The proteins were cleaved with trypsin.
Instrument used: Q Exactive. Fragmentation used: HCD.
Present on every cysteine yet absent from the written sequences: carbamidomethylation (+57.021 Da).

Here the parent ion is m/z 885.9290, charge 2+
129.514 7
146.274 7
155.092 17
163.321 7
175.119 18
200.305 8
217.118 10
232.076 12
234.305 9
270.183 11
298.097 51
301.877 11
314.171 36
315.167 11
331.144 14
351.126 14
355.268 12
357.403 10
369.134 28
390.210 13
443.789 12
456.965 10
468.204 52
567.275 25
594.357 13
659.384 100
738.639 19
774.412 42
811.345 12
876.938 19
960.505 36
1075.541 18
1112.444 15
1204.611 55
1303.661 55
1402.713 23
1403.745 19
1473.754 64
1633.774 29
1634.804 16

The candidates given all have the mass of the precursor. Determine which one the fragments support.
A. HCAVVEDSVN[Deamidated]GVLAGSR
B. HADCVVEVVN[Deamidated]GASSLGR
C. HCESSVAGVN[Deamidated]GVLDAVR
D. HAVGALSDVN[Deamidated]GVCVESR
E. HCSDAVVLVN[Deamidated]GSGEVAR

A fits best. b and y ions with a match: 15 for A, 4 for B, 4 for C, 2 for D and 4 for E.

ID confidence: very strong, 99%
Identified fragments:
175.119 y1 +R
390.210 y4 +AGS
659.384 y7 +GVL
774.412 y8 +N[Deamidated]
960.505 y10 +SV
1075.541 y11 +D
1303.661 y13 +VE
1402.713 y14 +V
1473.754 y15 +A
1633.774 y16 +C
298.097 b2 +HC
369.134 b3 +A
468.204 b4 +V
567.275 b5 +V
811.345 b7 +ED
351.126 b3-H2O
232.076 int CA
270.183 int AVV
331.144 int CAV